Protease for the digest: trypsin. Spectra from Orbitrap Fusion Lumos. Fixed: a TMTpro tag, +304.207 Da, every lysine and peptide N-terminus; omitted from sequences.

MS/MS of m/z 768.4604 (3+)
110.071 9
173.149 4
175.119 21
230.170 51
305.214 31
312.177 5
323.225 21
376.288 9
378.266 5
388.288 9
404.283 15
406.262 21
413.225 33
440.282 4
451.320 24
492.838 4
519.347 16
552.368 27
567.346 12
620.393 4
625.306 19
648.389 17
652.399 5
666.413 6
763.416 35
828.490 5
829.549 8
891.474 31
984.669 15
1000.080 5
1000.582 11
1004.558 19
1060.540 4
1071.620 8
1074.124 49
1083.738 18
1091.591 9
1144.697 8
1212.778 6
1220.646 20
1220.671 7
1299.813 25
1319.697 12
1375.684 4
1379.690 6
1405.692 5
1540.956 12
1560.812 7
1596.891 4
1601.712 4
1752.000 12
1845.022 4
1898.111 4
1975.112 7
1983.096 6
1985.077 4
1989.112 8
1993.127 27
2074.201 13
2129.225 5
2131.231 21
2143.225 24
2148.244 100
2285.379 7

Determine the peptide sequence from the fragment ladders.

Neutral precursor mass: 2302.359 Da, from m/z 768.4604 at charge 3+.

Series: y; read from: C-terminus; start: water plus a proton (19.018):
y1 451.320: +432.302 = K(+304.21)
y2 552.368: +101.048 = T
y3 984.669: +432.301 = K(+304.21)
y4 1083.738: +99.069 = V
y5 1212.778: +129.040 = E
y6 1299.813: +87.035 = S
y8 1540.956: +241.143 = tentatively L/I + Q, order unknown
y? 1898.111: +357.155 = a gap, left open
From the final y ion to the whole peptide (MH+): 405.26 = T with the terminal +304.21

b series, read from the N-terminus, starting from a proton (1.007):
b1 406.262: +405.255 = T with the terminal +304.21
b2 519.347: +113.085 = L/I
b3 648.389: +129.042 = E
b4 763.416: +115.027 = D
b5 891.474: +128.058 = Q
b6 1004.558: +113.084 = L/I
b7 1091.591: +87.033 = S
b9 1319.697: +228.106 = tentatively D + L/I, or E + V, or M + P, order unknown
b10 1752.000: +432.303 = K(+304.21)
How far from the last b ion to MH+ minus water? 533.36 = tentatively K(+304.21) + T, order unknown

Peptide matched to the spectrum: TLEDQLSEVKTK, computed mass 2302.357 Da. The ladders do not distinguish L from I.

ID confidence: 0.99
Fragment assignments: 763.416 b4, 891.474 b5, 305.214 whole tag, 552.368 y2, 1299.813 y6, 451.320 y1, 406.262 b1, 1004.558 b6, 1083.738 y4, 648.389 b3, 519.347 b2, 984.669 y3, 1752.000 b10, 1319.697 b9, 1540.956 y8, 1091.591 b7, 1212.778 y5, 828.490 y9^2, 378.266 a1, 1898.111 y11, 620.393 a3, 492.838 y3^2